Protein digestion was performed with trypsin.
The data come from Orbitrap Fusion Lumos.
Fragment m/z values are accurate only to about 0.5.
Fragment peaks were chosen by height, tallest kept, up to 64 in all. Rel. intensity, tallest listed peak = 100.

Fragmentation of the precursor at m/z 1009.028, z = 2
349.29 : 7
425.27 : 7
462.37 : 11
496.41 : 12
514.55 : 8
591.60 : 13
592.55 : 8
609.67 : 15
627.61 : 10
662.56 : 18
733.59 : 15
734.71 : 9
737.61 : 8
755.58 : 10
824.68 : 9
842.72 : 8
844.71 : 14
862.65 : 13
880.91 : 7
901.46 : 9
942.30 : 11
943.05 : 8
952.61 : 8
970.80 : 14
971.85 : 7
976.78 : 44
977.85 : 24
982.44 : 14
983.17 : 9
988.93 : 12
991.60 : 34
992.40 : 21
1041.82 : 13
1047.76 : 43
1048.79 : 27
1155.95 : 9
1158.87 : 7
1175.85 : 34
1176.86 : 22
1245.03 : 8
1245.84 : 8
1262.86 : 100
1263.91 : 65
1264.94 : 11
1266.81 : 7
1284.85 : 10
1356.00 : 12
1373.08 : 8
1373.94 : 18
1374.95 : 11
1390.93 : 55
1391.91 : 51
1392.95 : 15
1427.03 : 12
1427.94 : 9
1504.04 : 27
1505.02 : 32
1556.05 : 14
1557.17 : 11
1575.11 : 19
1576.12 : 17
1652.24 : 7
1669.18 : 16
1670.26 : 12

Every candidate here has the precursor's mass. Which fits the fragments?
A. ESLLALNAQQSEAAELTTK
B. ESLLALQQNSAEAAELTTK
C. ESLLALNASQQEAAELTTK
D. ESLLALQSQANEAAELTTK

D - ESLLALQSQANEAAELTTK. Number of matched b and y ions: 19 for A, 21 for B, 19 for C and 27 for D.

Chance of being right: 99%
Annotation:
  1262.86 y12
  1263.91 y12 isotope
  1390.93 y13
  1391.91 y13 isotope
  976.78 y9
  1047.76 y10
  1175.85 y11
  1504.04 y14
  1048.79 y10 isotope
  977.85 y9 isotope
  1176.86 y11 isotope
  1575.11 y15
  1373.94 y13-NH3
  662.56 y6
  1576.12 y15 isotope
  1669.18 b16
  733.59 y7
  609.67 b6-H2O
  970.80 b9
  1556.05 b15
  844.71 y8-H2O or y16(2+)
  591.60 y5
  1041.82 b10
  862.65 y8
  1670.26 b16 isotope
  1356.00 b13
  1427.03 b14
  1374.95 y13-NH3 isotope
  1557.17 b15 isotope
  755.58 b7
  1284.85 b12
  627.61 b6
  1155.95 b11
  734.71 y7 isotope
  901.46 y17(2+)
  824.68 b8-H2O
  1427.94 b14 isotope
  1245.84 y12-NH3
  1245.03 y12-H2O
  737.61 b7-H2O
  842.72 b8
  514.55 b5
  1158.87 y11-NH3
  349.29 y3
  1266.81 b12-H2O
  971.85 b9 isotope
  1652.24 b16-NH3